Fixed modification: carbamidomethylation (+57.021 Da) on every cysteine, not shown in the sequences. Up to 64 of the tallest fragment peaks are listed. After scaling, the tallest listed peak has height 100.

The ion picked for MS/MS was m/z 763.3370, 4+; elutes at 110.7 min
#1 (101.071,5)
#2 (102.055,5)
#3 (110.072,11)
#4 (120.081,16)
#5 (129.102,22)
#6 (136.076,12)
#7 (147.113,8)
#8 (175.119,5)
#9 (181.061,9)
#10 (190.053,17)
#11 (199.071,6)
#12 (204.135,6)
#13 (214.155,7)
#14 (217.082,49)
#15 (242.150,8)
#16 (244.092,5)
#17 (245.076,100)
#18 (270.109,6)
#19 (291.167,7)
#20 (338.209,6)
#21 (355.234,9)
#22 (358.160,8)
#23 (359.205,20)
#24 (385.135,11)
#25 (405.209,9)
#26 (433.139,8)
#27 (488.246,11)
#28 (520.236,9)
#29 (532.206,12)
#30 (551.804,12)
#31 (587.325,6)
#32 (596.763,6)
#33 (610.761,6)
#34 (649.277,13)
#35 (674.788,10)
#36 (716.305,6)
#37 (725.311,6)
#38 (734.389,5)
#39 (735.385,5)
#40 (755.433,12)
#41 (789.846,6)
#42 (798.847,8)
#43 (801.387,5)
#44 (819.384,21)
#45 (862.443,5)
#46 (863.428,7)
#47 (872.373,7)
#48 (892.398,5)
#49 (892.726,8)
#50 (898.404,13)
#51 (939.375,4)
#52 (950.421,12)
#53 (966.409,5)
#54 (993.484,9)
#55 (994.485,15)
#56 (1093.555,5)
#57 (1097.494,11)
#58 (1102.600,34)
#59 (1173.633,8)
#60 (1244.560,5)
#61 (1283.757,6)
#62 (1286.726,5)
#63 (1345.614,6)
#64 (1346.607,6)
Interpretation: DEIPGDN[Deamidated]NHNLYGHQTFFMGIEDNSGK
How sure: 0.35
Not ruled out: DEIPGDNN[Deamidated]HNLYGHQTFFMGIEDNSGK (confidence 0.35); DEIPGDNNHN[Deamidated]LYGHQTFFMGIEDNSGK (confidence 0.30)
The doubt is over which residue is modified.
Protein: Sucrase-isomaltase, intestinal (Sis, F8VQM5); Residues: 254-280; Organism: Mus musculus
Ions assigned (first sequence): imm. Q (101.071) | imm. E (102.055) | imm. H (110.072) | imm. F (120.081) | y1-H2O (129.102) | imm. Y (136.076) | y1 (147.113) | y2 (204.135) | a2 (217.082) | b2 (245.076) | internal PGD (270.109) | y3 (291.167) | b3 (358.160) | internal PGDN[Deamidated] (385.135) | y4 (405.209) | y5 (520.236) | b11++ (610.761) | y6 (649.277) | y8 (819.384) | y9 (950.421) | y10 (1097.494) | y11 (1244.560) | y12 (1345.614) | y12 iso1 (1346.607)

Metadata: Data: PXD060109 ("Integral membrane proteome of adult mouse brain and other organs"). Sample: Mus musculus. The sample: genotype: wild type; material: intestine; extract: integral membrane fraction (carbonate-extracted); time: adult. Enzyme used for proteolysis: trypsin.